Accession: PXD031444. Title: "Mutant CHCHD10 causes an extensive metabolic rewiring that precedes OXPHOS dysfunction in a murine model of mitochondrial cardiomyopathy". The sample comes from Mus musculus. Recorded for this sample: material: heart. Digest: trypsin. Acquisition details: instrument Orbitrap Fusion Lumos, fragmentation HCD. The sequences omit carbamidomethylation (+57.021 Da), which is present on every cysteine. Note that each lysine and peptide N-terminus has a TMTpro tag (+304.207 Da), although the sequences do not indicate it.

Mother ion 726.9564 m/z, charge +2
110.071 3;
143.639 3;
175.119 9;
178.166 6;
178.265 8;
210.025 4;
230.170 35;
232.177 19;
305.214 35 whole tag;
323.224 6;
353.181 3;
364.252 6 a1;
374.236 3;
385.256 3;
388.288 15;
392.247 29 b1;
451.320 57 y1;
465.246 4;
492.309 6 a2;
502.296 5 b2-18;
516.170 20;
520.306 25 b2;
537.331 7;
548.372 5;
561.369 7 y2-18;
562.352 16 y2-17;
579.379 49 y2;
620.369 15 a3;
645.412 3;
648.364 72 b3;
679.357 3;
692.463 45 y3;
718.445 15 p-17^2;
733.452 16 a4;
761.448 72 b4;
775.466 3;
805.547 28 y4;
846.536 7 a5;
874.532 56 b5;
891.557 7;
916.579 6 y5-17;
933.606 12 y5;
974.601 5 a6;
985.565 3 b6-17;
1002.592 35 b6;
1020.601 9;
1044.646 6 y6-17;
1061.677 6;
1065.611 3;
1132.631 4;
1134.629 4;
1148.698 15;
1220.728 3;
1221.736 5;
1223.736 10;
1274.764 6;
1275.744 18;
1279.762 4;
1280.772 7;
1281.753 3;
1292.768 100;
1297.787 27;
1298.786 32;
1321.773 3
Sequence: SQQLLQK (confident, 99%)
Molecular formula: C52[13C]14H115N13[15N]4O18
Calculated monoisotopic mass: 1451.8957 Da
Mass error: +1.7 ppm
Matched intensity: 59%
Backbone bonds with an ion: 6 of 6
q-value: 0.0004
Source protein: Myosin light chain kinase 3 (Mylk3, Q3UIZ8)
Location: 762-768
Protein's organism: Mus musculus
Neutral mass: 1451.898 Da